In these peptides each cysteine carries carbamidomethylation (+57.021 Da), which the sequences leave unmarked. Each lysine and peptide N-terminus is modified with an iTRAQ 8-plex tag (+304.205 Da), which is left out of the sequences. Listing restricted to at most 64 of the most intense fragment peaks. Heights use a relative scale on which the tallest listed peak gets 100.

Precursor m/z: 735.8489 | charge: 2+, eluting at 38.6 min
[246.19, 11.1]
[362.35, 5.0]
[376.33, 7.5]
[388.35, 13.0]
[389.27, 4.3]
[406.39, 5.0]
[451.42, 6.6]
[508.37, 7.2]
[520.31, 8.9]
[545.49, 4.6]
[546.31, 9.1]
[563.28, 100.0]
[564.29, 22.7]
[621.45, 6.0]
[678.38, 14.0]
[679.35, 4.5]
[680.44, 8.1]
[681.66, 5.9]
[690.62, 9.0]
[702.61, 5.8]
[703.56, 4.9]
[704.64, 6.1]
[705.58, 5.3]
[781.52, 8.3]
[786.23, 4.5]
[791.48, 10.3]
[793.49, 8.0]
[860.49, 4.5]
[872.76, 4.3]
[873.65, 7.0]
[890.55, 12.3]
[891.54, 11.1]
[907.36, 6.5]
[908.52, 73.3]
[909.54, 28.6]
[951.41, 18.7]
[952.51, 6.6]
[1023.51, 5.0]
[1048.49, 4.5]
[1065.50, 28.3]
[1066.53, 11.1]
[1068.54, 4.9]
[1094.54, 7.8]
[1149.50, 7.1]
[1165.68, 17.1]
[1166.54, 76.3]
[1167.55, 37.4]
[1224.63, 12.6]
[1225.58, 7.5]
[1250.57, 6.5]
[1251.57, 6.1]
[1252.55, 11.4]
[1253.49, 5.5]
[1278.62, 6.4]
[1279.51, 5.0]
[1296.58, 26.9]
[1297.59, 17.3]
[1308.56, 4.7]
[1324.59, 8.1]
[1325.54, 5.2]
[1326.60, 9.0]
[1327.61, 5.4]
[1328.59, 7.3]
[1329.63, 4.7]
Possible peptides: {"TNCLDCLDR": "99%"}
Modified residues: only the fixed ones; Precursor neutral mass: 1469.683 Da
Fragment assignments: 406.39 is b1, 520.31 is b2, 546.31 is y4-17, 563.28 is y4, 564.29 is y4 M+1, 678.38 is y5, 679.35 is y5 M+1, 680.44 is b3, 791.48 is y6, 793.49 is b4, 890.55 is b5-18, 908.52 is b5, 909.54 is b5 M+1, 951.41 is y7, 952.51 is y7 M+1, 1048.49 is y8-17, 1065.50 is y8, 1066.53 is y8 M+1, 1068.54 is b6, 1278.62 is b8-18, 1296.58 is b8, 1297.59 is b8 M+1

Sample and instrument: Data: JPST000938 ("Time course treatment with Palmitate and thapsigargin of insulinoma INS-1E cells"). Organism(s): Rattus rattus. Experimental condition: material: INS-1E insulinoma cells; strain: INS-1E. Protein digestion was performed with trypsin. Mass spectrometer: LTQ Orbitrap Velos. Fragmentation method: CID. MS2 resolution: low (0.5 m/z tolerance).